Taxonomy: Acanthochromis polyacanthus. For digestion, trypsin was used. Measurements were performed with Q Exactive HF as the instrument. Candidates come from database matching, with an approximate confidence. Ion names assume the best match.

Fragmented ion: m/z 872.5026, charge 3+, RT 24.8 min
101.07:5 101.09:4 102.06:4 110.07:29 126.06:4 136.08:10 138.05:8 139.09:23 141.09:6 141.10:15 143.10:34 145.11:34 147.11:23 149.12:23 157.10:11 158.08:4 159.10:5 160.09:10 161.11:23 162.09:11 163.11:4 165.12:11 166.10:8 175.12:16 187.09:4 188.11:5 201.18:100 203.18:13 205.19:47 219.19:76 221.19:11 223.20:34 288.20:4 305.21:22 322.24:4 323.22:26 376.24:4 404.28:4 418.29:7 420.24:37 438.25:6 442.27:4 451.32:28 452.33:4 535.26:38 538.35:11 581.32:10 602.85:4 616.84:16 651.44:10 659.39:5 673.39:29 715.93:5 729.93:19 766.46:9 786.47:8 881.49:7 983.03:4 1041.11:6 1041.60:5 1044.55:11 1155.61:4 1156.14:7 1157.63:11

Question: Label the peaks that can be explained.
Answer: 451.32 = y1 +K[iTRAQ8plex]; 538.35 = y2 +S; 651.44 = y3 +L; 766.46 = y4 +D; 881.49 = y5 +D; 1044.55 = y6 +Y; 1157.63 = y7 +I; 1041.11 = y13(2+); 420.24 = b1 +[iTRAQ8plex]-D; 535.26 = b2 +N[Deamidated]; 581.32 = b5(2+) +GK[iTRAQ8plex]H; 616.84 = b6(2+) +A; 673.39 = b7(2+) +L; 729.93 = b8(2+) +I; 786.47 = b9(2+) +I; 983.03 = b12(2+) +YDD; 110.07 = imm H; 136.08 = imm Y; 305.21 = cleaved tag

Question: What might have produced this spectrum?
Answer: [iTRAQ8plex]-DN[Deamidated]GK[iTRAQ8plex]HALIIYDDLSK[iTRAQ8plex]
How sure: 99%

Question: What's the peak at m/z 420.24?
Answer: At m/z 420.24 the ion is b1, which denotes the first residue (D), charge 1+.

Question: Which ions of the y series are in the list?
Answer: y1, y2, y3, y4, y5, y6, y7 and y13.

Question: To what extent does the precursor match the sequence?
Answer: The m/z calculates to 872.4984, so the error is +4.8 ppm.